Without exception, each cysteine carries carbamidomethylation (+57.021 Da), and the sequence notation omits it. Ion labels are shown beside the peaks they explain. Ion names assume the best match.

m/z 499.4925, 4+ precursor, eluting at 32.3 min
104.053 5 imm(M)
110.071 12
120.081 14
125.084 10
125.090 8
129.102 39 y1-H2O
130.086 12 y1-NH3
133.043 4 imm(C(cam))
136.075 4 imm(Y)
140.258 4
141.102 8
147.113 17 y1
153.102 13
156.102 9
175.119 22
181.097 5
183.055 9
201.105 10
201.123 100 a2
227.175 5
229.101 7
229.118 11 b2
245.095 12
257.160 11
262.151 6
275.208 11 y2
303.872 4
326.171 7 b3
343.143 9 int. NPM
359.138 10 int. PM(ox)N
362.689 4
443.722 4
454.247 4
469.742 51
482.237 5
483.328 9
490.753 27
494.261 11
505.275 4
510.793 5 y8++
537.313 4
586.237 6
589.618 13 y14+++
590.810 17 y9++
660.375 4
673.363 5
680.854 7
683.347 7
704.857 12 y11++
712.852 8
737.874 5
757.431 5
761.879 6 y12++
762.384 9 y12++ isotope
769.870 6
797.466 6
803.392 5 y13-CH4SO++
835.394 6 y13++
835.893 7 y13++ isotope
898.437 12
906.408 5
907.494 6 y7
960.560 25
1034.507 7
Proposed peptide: DIPM(ox)NPMCIYRSPEKK
Confidence: 80%
Other possibilities: DIPMNPM(ox)CIYRSPEKK (prob. 15%)
Taxon: Homo sapiens

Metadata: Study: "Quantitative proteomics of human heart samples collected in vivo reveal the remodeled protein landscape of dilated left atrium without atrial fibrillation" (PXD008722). Sample source (organism): Homo sapiens. enzyme=trypsin. Run on Q Exactive, fragmented with HCD.